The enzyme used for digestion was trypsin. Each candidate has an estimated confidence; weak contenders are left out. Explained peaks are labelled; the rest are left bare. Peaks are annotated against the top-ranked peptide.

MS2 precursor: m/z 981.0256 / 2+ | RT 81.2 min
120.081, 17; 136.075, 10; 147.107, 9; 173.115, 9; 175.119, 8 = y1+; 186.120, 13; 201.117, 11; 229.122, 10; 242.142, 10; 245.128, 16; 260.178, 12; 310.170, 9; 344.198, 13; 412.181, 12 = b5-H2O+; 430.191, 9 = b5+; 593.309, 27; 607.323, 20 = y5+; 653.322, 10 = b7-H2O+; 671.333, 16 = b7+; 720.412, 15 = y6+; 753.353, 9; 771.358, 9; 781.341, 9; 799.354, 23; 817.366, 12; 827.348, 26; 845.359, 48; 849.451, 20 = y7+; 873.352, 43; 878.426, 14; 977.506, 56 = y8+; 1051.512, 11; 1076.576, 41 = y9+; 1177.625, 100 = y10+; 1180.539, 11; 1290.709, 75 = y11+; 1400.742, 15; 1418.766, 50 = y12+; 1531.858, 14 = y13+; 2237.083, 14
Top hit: IGDGSLQLTVQEISTMIR
Conf.: 99%
Alternative assignments: nothing close
Theoretical neutral mass: 1960.0299 Da
Precursor mass error: +3.4 ppm
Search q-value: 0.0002
Measured neutral mass: 1960.037 Da
Peptide ends: one end was not made by the enzyme